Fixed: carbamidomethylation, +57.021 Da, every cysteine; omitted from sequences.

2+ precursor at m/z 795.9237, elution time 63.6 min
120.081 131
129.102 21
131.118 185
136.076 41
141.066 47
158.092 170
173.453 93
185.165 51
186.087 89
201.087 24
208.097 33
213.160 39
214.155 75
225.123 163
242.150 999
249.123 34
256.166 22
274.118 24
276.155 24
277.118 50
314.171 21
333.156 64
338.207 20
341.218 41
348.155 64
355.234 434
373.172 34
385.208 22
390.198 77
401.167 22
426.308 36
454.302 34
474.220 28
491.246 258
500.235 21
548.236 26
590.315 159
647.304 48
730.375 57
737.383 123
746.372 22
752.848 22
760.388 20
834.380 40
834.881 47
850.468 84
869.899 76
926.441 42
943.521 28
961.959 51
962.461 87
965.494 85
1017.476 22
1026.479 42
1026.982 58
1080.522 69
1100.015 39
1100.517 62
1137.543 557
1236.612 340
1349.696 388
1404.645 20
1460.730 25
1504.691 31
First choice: IQLVGDDLFVTNEK (confidence 0.99)
PTMs: none | Calculated monoisotopic mass: 1589.8301 Da | Error: +1.7 ppm | Intensity explained: 71% | Bonds covered: 11 of 13 | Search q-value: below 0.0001 | Order taken from the database: I1-Q2, E13-K14
Annotation: immonium F 120.081; y1-H2O 129.102; int. LV-CO 185.165; int. LV 213.160; a2 214.155; b2-NH3 225.123; b2 242.150; y2 276.155; b3-NH3 338.207; int. QLV 341.218; b3 355.234; y3-NH3 373.172; int. LVGD 385.208; y3 390.198; int. GDDL 401.167; a4 426.308; b4 454.302; y4-NH3 474.220; y4 491.246; y5 590.315; y13-H2O(2+) 730.375; y6 737.383; y7 850.468; y8 965.494; y9 1080.522; y10 1137.543; y11 1236.612; y12 1349.696; y13-NH3 1460.730

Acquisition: Species listed for the study: Sulfurospirillum multivorans and Sulfurospirillum cavolei NBRC 109482. Sample conditions: material: cells; extract: crude extract, short SDS gel cleanup. Peptides were produced with trypsin as the protease. The spectra come from Orbitrap Fusion, and fragmentation was by HCD.